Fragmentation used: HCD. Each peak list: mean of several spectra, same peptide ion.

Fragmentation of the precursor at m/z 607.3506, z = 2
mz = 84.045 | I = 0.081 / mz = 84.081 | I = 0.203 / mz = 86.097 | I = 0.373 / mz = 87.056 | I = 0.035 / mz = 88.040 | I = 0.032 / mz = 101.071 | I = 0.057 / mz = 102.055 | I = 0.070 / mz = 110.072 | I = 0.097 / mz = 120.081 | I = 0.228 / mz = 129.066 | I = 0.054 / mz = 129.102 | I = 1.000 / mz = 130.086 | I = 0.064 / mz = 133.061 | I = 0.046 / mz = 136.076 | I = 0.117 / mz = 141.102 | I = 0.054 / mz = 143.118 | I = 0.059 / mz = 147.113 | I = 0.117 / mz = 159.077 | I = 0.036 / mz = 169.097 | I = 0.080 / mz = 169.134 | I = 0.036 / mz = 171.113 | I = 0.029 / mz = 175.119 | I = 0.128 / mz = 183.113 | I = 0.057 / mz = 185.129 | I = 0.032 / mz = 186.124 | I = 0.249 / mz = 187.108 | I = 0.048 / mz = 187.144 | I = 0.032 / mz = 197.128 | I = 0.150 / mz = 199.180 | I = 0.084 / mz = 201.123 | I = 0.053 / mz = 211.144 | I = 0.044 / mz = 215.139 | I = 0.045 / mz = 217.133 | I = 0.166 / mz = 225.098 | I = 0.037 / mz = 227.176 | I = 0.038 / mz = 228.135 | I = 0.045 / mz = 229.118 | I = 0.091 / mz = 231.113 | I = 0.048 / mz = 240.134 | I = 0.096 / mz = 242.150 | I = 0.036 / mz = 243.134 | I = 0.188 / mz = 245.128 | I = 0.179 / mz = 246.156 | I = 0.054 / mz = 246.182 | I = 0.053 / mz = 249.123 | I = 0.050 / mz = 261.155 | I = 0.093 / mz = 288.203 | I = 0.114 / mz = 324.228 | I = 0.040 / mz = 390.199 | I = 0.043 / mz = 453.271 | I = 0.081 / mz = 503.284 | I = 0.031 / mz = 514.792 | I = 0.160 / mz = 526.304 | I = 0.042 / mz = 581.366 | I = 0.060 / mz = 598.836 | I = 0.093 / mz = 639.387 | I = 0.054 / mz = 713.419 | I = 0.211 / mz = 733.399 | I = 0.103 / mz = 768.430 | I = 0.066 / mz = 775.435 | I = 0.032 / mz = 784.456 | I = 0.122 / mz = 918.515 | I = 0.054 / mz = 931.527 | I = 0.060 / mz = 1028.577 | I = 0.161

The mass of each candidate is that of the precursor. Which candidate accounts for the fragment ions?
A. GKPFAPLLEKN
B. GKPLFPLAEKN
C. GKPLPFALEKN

Best fit: A

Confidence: 99%
Identified fragments: 133.06 -> y1 | 261.16 -> y2 | 390.20 -> y3 | 503.28 -> y4 | 713.42 -> y6 | 784.46 -> y7 | 931.53 -> y8 | 1028.58 -> y9 | 514.79 -> y9++ | 186.12 -> b2 | 169.10 -> b2-NH3 | 598.84 -> prec-NH3++ | 324.23 -> int PLL | 453.27 -> int PLLE | 526.30 -> int PFAPL | 581.37 -> int PLLEK | 639.39 -> int PFAPLL | 84.05 -> imm. E-H2O | 84.08 -> imm. K-NH3 | 86.10 -> imm. L/I | 87.06 -> imm. N | 102.06 -> imm. E | 120.08 -> imm. F